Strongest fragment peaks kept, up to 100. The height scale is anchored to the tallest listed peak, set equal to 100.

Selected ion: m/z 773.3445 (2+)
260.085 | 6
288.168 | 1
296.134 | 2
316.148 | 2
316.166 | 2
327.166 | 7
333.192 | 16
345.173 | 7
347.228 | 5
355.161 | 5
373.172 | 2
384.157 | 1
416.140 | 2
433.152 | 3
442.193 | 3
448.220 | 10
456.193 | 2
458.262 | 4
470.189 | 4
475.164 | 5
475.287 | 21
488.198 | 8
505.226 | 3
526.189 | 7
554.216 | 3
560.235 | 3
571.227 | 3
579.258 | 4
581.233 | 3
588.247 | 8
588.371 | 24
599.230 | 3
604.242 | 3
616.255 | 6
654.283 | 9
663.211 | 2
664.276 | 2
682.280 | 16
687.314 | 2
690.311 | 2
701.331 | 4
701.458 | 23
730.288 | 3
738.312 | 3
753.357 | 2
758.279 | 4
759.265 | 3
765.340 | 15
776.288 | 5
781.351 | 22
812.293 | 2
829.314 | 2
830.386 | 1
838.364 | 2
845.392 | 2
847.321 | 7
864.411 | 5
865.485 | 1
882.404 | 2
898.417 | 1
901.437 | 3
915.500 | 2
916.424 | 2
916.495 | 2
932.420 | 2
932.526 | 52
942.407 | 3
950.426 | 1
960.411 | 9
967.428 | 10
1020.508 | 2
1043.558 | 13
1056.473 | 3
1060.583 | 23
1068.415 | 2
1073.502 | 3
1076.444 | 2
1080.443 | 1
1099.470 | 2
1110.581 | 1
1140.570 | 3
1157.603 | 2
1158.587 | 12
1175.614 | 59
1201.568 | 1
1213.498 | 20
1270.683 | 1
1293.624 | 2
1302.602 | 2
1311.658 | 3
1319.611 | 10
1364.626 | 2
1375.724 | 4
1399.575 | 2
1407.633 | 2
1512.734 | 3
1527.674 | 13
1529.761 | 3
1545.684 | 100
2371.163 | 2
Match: HGTDDGVVWMN[Deamidated]WK
Est. probability: 0.99
Modifications: deamidation on N11; Chemical formula: C69H96N18O21S; Theoretical neutral mass: 1544.6718 Da; Backbone bonds with an ion: 8 of 12; From protein: Fibrinogen beta chain (FGB, P02675); Protein's organism: Homo sapiens; Neutral mass: 1544.674 Da; Residues the ladder does not order: H1-T3, G6-V7
Assignments: y2 = 333.192, y3 = 448.220, y4 = 579.258, y5 = 765.340, y6 = 864.411, y8 = 1020.508, b3 = 296.134, b5 = 526.189, b7 = 682.280, b8 = 781.351, b9 = 967.428, b11 = 1213.498, b12 = 1399.575, y2-NH3 = 316.166, b7-H2O = 664.276, a7 = 654.283, a8 = 753.357, precursor = 1545.684

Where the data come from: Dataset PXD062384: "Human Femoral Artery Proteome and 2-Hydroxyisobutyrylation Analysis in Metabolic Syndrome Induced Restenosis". Sample origin: Homo sapiens. Proteolysis: trypsin. MS used: timsTOF Pro. Fragments with a clear isotope pattern were recalculated as singly charged ions.